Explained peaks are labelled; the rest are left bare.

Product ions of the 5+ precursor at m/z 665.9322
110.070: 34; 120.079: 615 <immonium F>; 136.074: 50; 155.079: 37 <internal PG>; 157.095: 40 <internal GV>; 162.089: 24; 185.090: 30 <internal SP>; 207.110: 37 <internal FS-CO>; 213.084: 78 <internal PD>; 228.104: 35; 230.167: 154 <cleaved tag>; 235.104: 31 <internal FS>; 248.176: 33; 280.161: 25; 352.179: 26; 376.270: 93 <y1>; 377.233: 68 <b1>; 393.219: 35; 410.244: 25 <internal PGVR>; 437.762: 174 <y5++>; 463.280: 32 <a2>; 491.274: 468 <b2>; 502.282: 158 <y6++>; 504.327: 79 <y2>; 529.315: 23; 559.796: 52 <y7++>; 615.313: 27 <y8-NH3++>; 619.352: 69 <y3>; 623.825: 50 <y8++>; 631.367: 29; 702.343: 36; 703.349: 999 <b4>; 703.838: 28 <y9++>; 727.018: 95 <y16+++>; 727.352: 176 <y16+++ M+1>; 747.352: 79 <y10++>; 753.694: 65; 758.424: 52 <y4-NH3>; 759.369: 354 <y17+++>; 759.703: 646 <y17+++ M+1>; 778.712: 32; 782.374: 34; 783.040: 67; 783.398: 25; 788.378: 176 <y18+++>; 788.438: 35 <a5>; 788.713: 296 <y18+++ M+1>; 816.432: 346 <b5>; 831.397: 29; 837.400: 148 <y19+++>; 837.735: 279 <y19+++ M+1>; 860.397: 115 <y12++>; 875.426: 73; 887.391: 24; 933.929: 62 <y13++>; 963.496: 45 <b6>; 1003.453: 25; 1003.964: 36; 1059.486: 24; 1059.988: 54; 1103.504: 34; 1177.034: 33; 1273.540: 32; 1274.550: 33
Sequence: [+229.1629]-FNPDIFSPGVRFPESC[+57.0215]QDEVRDQK[+229.1629]
P(correct): 99%
Mods: a TMT 6/10/11-plex tag on the N-terminus, carbamidomethylation on C16 and a TMT 6/10/11-plex tag on K24
Elemental formula: C141[13C]8H227N37[15N]2O45S
Calculated monoisotopic mass: 3324.6603 Da
Error: -10.7 ppm
Explained intensity: 87%
Protein's organism: Mus musculus
Observed mass: 3324.625 Da

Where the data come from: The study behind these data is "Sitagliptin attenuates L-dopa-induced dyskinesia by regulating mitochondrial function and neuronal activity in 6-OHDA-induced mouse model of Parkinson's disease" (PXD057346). Sample from Mus musculus. Recorded for this sample: run type: fraction series; material: striatum; mixed conditions: vehicle + L-dopa and sitagliptin + L-dopa; fraction: fraction 07. Digest: trypsin. The fragmentation method was HCD, and the measurements were made on Orbitrap Exploris 240.